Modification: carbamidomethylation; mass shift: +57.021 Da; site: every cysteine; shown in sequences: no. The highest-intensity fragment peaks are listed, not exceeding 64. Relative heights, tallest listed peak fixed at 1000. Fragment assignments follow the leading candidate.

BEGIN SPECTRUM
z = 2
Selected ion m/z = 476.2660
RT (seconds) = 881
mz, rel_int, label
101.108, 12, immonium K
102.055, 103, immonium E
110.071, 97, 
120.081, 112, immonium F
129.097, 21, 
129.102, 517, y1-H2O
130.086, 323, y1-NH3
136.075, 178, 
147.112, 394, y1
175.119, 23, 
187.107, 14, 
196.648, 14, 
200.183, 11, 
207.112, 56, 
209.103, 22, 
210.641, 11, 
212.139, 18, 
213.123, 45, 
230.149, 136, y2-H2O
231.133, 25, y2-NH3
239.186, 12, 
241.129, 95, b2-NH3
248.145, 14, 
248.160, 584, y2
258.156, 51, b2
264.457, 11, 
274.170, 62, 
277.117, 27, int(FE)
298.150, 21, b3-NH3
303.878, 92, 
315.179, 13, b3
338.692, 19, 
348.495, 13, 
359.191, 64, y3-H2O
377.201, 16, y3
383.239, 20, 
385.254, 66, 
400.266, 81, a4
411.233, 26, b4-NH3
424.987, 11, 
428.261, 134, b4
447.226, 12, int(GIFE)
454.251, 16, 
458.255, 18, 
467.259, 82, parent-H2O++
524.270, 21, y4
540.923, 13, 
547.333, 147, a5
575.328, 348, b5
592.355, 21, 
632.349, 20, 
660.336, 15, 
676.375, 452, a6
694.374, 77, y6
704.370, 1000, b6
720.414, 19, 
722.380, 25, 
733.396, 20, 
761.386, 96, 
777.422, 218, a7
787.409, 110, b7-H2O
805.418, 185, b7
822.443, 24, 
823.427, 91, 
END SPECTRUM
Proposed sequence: TRGIFETK
Probability: 99%
Mods: none; Elemental formula: C42H70N12O13; Calculated monoisotopic mass: 950.5185 Da; Mass error: -1.1 ppm; Cleavages seen: 6 of 7; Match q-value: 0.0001; Neutral mass: 950.517 Da; Residues whose order the peaks leave open: T1-R2

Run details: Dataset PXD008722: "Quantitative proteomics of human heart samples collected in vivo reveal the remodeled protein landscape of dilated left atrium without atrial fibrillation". The origin of the sample is Homo sapiens. Sample details: material: right atrium biopsy; clinical group: mitral valve regurgitation; fraction: 12. Proteins were digested with trypsin. The peptide ions were fragmented by HCD; the mass spectrometer was Q Exactive.